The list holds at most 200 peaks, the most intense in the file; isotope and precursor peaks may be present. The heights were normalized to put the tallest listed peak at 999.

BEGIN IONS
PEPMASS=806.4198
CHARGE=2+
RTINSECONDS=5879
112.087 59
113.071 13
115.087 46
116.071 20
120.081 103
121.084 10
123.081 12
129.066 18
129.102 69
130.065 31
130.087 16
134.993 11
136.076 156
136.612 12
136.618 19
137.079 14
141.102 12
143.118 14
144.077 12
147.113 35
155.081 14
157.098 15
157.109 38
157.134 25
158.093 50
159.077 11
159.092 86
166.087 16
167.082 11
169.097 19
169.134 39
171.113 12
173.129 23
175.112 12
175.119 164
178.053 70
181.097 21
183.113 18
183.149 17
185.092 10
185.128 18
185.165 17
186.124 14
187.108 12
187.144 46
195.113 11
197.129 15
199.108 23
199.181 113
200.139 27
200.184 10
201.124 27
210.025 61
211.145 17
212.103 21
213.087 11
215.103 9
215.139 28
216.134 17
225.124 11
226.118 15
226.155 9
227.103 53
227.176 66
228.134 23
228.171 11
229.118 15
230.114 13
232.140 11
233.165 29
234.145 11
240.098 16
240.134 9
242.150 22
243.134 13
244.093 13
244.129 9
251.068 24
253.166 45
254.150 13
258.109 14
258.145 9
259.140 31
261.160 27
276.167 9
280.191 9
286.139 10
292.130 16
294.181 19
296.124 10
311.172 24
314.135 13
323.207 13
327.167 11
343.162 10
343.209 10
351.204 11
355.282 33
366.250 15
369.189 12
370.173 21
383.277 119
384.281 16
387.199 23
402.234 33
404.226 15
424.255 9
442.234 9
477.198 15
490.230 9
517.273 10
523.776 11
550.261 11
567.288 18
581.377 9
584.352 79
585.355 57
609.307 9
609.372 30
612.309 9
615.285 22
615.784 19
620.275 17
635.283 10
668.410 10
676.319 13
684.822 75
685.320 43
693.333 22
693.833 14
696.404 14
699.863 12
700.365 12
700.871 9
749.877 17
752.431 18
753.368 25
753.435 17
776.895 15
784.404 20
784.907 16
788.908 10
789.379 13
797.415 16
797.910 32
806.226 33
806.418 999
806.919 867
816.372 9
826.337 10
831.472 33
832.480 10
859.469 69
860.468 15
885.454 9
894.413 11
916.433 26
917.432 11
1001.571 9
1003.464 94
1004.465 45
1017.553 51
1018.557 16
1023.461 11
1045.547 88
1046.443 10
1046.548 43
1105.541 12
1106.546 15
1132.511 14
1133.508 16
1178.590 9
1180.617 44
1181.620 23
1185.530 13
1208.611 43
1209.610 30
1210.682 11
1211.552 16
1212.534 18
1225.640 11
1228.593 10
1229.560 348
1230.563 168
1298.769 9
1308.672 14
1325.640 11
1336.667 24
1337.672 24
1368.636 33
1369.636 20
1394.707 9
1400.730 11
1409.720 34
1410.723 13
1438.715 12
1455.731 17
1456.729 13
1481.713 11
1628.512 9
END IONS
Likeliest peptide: ILRPESYWYQTR (0.99)
Formula: C75H110N20O20; Monoisotopic mass: 1610.8205 Da; Mass error: +2.8 ppm; Matched intensity: 67%; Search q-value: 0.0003; Observed mass: 1610.825 Da
Annotation:
| m/z | ion |
|---|---|
| 175.119 | y1 |
| 276.167 | y2 |
| 404.226 | y3 |
| 567.288 | y4 |
| 753.368 | y5 |
| 916.433 | y6 |
| 1003.464 | y7 |
| 1132.511 | y8 |
| 1229.560 | y9 |
| 615.285 | y9^2+ |
| 693.333 | y10^2+ |
| 749.877 | y11^2+ |
| 227.176 | b2 |
| 383.277 | b3 |
| 609.372 | b5 |
| 696.404 | b6 |
| 859.469 | b7 |
| 1045.547 | b8 |
| 1208.611 | b9 |
| 1336.667 | b10 |
| 157.109 | y1-H2O |
| 158.093 | y1-NH3 |
| 259.140 | y2-NH3 |
| 387.199 | y3-NH3 |
| 550.261 | y4-NH3 |
| 1211.552 | y9-H2O |
| 1212.534 | y9-NH3 |
| 1368.636 | y10-NH3 |
| 684.822 | y10-NH3^2+ |
| 1481.713 | y11-NH3 |
| 366.250 | b3-NH3 |
| 199.181 | a2 |
| 355.282 | a3 |
| 581.377 | a5 |
| 668.410 | a6 |
| 831.472 | a7 |
| 1017.553 | a8 |
| 1180.617 | a9 |
| 1308.672 | a10 |
| 797.415 | parent-H2O^2+ |
| 797.910 | parent-NH3^2+ |
| 806.418 | parent^2+ |
| 199.108 | internal PE-CO |
| 212.103 | internal QT-H2O |
| 227.103 | internal PE |
| 230.114 | internal QT |
| 292.130 | internal YQ |
| 296.124 | internal PES-H2O |
| 314.135 | internal PES |
| 477.198 | internal PESY |
| 826.337 | internal PESYWY |
| 112.087 | imm R-NH3 |
| 136.076 | imm Y |
| 159.092 | imm W |
| 137.079 | imm Y iso1 |
| 200.184 | a2 iso1 |
| 384.281 | b3 iso1 |
| 615.784 | y9^2+ iso1 |
| 685.320 | y10-NH3^2+ iso1 |
| 693.833 | y10^2+ iso1 |
| 806.919 | parent^2+ iso1 |
| 832.480 | a7 iso1 |
| 860.468 | b7 iso1 |
| 917.432 | y6 iso1 |
| 1004.465 | y7 iso1 |
| 1018.557 | a8 iso1 |
| 1046.548 | b8 iso1 |
| 1133.508 | y8 iso1 |
| 1181.620 | a9 iso1 |
| 1209.610 | b9 iso1 |
| 1230.563 | y9 iso1 |
| 1337.672 | b10 iso1 |
| 1369.636 | y10-NH3 iso1 |

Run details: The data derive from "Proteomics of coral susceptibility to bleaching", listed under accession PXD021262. Sample conditions: organism: Montipora capitata; material: coral tissue and skeletal matrix. Enzyme used for proteolysis: trypsin. Spectra were recorded on Q Exactive using HCD fragmentation.